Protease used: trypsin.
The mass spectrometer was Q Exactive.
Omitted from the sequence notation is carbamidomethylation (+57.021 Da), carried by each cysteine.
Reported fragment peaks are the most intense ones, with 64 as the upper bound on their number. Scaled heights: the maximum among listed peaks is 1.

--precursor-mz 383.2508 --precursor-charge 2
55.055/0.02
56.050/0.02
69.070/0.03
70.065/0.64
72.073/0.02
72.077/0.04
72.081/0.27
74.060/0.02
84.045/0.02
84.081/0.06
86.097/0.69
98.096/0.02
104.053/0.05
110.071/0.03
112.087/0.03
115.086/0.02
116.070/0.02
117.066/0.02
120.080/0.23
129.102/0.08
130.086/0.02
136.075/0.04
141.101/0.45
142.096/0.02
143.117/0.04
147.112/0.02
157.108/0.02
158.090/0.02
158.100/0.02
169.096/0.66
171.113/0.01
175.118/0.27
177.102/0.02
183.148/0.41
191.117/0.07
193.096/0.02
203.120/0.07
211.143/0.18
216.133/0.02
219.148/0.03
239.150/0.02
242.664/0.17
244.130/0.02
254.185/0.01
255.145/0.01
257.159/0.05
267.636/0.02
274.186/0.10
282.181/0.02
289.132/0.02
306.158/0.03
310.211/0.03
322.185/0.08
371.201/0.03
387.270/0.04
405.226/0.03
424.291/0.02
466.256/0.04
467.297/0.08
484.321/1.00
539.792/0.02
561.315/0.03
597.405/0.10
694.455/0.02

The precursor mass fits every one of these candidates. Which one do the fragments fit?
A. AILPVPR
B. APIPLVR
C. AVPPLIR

Option B. The b and y ion matches total 2 for A, 9 for B and 3 for C.

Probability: 0.99
Fragment assignments: 70.07 immonium P; 72.08 immonium V; 86.10 immonium L/I; 112.09 immonium R-NH3; 141.10 a2+; 157.11 y1-H2O+; 158.09 y1-NH3+; 169.10 b2+; 175.12 y1+; 183.15 int(PI-CO); 211.14 int(PI); 242.66 y4++; 254.19 a3+; 257.16 y2-NH3+; 274.19 y2+; 282.18 b3+; 310.21 int(PLV); 387.27 y3+; 467.30 y4-NH3+; 484.32 y4+; 597.41 y5+; 694.46 y6+